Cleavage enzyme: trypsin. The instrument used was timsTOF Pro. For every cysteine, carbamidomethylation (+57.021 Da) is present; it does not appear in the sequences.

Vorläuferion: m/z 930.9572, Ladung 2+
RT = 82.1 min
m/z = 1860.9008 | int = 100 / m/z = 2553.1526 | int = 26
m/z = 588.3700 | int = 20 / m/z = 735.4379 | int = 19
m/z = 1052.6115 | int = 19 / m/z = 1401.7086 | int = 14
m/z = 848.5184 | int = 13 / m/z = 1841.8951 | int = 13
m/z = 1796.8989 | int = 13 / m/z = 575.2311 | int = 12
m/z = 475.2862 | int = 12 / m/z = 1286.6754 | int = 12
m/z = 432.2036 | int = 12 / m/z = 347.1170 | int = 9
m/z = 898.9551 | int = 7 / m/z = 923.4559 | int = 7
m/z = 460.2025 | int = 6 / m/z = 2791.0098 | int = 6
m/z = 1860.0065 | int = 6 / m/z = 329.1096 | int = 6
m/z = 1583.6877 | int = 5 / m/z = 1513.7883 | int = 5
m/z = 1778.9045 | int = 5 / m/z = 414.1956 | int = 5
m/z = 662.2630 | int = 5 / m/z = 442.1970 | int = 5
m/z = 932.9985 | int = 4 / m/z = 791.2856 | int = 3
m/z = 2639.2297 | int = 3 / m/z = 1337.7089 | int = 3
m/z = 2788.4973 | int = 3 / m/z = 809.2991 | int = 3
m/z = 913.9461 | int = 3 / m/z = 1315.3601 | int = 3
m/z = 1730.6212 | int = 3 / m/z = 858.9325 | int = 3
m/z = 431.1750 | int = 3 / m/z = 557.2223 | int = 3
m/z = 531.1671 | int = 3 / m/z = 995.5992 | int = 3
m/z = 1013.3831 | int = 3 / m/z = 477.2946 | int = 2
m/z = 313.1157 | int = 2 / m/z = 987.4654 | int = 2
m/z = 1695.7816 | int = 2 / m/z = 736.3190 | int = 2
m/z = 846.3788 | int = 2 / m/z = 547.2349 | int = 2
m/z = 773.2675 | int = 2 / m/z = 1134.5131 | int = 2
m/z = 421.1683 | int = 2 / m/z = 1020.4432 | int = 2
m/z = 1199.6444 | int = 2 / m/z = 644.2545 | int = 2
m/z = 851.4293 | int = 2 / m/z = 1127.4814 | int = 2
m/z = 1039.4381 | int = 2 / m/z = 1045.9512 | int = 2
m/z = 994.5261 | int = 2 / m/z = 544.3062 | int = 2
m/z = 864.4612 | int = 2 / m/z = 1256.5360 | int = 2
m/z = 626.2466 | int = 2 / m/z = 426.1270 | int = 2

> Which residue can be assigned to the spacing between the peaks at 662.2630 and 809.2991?
Between the peaks lies a gap of 147.0361, matching methionine (M) with oxidation, for which the residue mass is 147.0354.

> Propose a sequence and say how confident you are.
{"SGSDIDSM(+15.99)GFLFINTIK": 0.99}

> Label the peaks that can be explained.
b4-H2O 329.1096, b4 347.1170, SDID internal 431.1750, b5-H2O 442.1970, b5 460.2025, y4 475.2862, a6 547.2349, b6-H2O 557.2223, b6 575.2311, y5 588.3700, b7-H2O 644.2545, b7 662.2630, y6 735.4379, b8-H2O 791.2856, b8 809.2991, y7 848.5184, y15^2+ 858.9325, precursor-CH4SO^2+ 898.9551, y8 995.5992, b10 1013.3831, y9 1052.6115, y10 1199.6444, y11 1286.6754, y12-CH4SO 1337.7089, y12 1401.7086, b15-H2O 1583.6877, precursor 1860.9008

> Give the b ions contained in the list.
b4, b5, b6, b7, b8 and b10.

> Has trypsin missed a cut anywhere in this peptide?
Zero.

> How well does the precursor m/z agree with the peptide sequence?
theoretical_mz=930.9560; error=+1.3 ppm.